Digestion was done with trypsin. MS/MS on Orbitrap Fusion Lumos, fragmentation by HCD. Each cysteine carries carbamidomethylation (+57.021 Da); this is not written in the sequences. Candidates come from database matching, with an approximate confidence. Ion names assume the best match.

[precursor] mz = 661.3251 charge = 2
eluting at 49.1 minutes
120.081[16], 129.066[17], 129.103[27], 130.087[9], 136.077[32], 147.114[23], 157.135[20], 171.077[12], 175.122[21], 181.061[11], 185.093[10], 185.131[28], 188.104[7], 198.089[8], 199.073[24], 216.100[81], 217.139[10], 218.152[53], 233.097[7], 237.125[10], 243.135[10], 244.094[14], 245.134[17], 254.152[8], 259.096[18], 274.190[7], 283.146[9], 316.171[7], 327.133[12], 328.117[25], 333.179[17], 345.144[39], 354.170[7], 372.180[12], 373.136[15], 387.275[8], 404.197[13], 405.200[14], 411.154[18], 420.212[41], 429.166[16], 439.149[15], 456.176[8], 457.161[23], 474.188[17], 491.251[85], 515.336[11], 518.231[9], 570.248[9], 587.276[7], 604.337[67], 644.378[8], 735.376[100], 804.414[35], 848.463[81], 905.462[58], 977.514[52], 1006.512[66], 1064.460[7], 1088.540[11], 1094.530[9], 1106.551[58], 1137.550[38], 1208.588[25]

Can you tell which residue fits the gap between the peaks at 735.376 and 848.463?
The match is leucine or isoleucine (L/I): gap 113.087, residue mass 113.084.

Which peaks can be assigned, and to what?
m/z 147.11: y1 +K
m/z 218.15: y2 +A
m/z 333.18: y3 +D
m/z 420.21: y4 +S
m/z 491.25: y5 +A
m/z 604.34: y6 +I
m/z 735.38: y7 +M
m/z 848.46: y8 +L
m/z 977.51: y9 +E
m/z 1106.55: y10 +E
m/z 216.10: b2 +TN
m/z 345.14: b3 +E
m/z 474.19: b4 +E
m/z 587.28: b5 +L
m/z 129.10: y1-H2O
m/z 130.09: y1-NH3
m/z 1088.54: y10-H2O
m/z 198.09: b2-H2O
m/z 199.07: b2-NH3
m/z 327.13: b3-H2O
m/z 328.12: b3-NH3
m/z 456.18: b4-H2O
m/z 457.16: b4-NH3
m/z 570.25: b5-NH3
m/z 188.10: a2
m/z 157.14: IA-CO internal
m/z 185.13: IA internal
m/z 217.14: LM-CO internal
m/z 243.14: EL internal
m/z 244.09: NE internal
m/z 245.13: LM internal
m/z 259.10: EE internal
m/z 316.17: MIA internal
m/z 354.17: EEL-H2O internal
m/z 372.18: EEL internal
m/z 373.14: NEE internal

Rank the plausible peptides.
- TNEELMIASDAK 99%

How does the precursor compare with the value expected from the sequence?
Against the calculated m/z of 661.3188, the error is +9.5 ppm.

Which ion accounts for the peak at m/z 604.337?
m/z 604.337: y6, the last 6 residues (IASDAK), charge 1+.

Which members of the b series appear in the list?
b2, b3, b4 and b5.